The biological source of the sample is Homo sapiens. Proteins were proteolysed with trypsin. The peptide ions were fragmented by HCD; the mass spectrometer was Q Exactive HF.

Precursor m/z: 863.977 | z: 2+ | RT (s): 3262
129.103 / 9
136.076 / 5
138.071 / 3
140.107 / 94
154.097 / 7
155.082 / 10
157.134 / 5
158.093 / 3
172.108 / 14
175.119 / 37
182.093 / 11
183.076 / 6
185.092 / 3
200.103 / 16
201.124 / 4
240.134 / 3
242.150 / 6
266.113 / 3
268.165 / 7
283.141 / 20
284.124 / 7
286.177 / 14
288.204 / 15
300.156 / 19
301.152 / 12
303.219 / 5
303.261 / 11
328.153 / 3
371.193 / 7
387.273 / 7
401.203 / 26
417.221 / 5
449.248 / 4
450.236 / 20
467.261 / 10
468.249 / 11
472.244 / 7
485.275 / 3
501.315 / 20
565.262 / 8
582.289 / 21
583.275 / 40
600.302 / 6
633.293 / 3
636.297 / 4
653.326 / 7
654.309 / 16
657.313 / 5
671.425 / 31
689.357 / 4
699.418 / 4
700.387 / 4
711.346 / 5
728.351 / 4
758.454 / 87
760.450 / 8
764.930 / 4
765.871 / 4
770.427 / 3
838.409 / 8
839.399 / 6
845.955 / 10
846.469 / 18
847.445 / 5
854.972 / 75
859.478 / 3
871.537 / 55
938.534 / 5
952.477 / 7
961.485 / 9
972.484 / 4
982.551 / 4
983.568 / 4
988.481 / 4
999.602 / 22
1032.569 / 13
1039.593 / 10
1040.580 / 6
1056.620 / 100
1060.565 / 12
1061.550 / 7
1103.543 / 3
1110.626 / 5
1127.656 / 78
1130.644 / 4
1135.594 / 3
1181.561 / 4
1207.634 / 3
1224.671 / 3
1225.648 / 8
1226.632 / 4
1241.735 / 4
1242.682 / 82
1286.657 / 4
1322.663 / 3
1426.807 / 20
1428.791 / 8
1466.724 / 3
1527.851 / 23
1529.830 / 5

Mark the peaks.
- y1 +R, 175.119
- y2 +L, 288.204
- y3 +V, 387.273
- y4 +N, 501.315
- y6 +GL, 671.425
- y7 +S, 758.454
- y8 +I, 871.537
- y9 +Q, 999.602
- y10 +G, 1056.620
- y11 +A, 1127.656
- y12 +D, 1242.682
- y13 +K(+56.03), 1426.807
- y14 +T, 1527.851
- b2 +QA, 200.103
- b3 +T, 301.152
- b4 +K(+56.03), 485.275
- b5 +D, 600.302
- b7 +AG, 728.351
- b12, 1226.632
- y1-NH3, 158.093
- y10-NH3, 1039.593
- y11-NH3, 1110.626
- y12-H2O, 1224.671
- y12-NH3, 1225.648
- b2-H2O, 182.093
- b2-NH3, 183.076
- b3-H2O, 283.141
- b3-NH3, 284.124
- b4-H2O, 467.261
- b4-NH3, 468.249
- b5-H2O, 582.289
- b5-NH3, 583.275
- b6-H2O, 653.326
- b6-NH3, 654.309
- b8-H2O, 838.409
- b8-NH3, 839.399
- b9-NH3, 952.477
- b13-H2O, 1322.663
- a2, 172.108
- parent-H2O++, 854.972
- internal-IS, 201.124
- internal-QI, 242.150
- internal-TK(+56.03)-H2O, 268.165
- internal-TK(+56.03), 286.177
- internal-K(+56.03)D, 300.156
- internal-K(+56.03)DA, 371.193
- internal-TK(+56.03)D, 401.203
- internal-ATK(+56.03)D, 472.244

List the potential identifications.
QATK(+56.03)DAGQISGLNVLR
Match confidence: 90%